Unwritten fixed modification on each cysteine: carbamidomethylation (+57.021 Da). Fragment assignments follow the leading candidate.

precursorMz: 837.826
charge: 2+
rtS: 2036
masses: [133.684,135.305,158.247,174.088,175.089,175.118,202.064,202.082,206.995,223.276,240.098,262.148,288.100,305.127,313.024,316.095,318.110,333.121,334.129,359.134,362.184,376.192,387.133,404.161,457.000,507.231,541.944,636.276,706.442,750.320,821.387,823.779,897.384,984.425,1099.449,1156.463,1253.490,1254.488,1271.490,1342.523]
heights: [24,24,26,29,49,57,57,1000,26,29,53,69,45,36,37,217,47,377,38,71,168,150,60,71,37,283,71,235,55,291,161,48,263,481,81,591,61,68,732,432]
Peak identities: 175.12: y1 +R | 262.15: y2 +S | 376.19: y3 +N | 507.23: y4 +M | 636.28: y5 +E | 750.32: y6 +N | 897.38: y7 +F | 984.43: y8 +S | 1099.45: y9 +D | 1156.46: y10 +G | 1271.49: y11 +D | 1342.52: y12 +A | 202.08: b2 +SN | 333.12: b3 +M | 404.16: b4 +A | 1253.49: y11-H2O | 316.10: b3-NH3 | 387.13: b4-NH3 | 174.09: a2 | 305.13: a3 | 318.11: int(MAD) | 1254.49: y11-H2O isotope
Sequence: SNMADGDSFNEMNSR (prob. 0.99)
Modified residues: none | Calculated monoisotopic mass: 1673.6410 Da | Cleavages seen: 13 of 14 | Species: Homo sapiens | Residues the ladder does not order: S1-N2

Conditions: Taxon: Homo sapiens. Fragmentation = HCD.